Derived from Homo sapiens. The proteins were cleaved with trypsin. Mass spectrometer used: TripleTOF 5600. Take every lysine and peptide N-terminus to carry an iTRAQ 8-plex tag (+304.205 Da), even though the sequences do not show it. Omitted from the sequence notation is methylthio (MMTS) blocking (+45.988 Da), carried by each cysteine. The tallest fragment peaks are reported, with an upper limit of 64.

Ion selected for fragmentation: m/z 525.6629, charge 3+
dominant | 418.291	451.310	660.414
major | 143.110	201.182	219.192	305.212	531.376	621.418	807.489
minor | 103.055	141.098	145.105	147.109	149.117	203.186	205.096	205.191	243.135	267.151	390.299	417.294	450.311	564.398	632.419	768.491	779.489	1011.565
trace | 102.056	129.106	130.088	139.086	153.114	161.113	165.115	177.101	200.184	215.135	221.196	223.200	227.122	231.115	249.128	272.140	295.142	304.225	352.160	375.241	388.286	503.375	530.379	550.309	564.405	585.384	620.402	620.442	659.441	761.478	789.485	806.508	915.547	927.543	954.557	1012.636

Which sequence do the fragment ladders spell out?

The precursor ion (m/z 525.6629, charge 3+) has a neutral mass of 1573.967 Da.

For the y series, read from the C-terminus and start from water plus a proton (19.018):
y1 451.310: +432.292 = K(+304.21)
y2 564.405: +113.095 = L/I
y3 621.418: +57.013 = G
y4 768.491: +147.073 = F
y5 915.547: +147.056 = F
MH+ exceeds the last y ion by 659.43, corresponding to an unread stretch

b ions in order from the N-terminus, measured from a proton (1.007):
b1 418.291: +417.284 = L/I with the terminal +304.21
b2 531.376: +113.085 = L/I
b3 660.414: +129.038 = E
b4 807.489: +147.075 = F
b5 954.557: +147.068 = F
b6 1011.565: +57.008 = G
Taking water and the last b ion from MH+ leaves 545.40 = a gap that fits K(+304.21) + L/I (order open)

It matches ILEFFGLK, which is 1573.969 Da by calculation. Telling L from I takes more than these masses.

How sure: 99%
Explained peaks: 451.310 [y1] | 564.405 [y2] | 621.418 [y3] | 768.491 [y4] | 915.547 [y5] | 418.291 [b1] | 531.376 [b2] | 660.414 [b3] | 807.489 [b4] | 954.557 [b5] | 1011.565 [b6] | 789.485 [b4-H2O] | 390.299 [a1] | 503.375 [a2] | 632.419 [a3] | 779.489 [a4] | 177.101 [internal-FG-CO] | 205.096 [internal-FG] | 295.142 [internal-FF] | 352.160 [internal-FFG] | 305.212 [tag ion]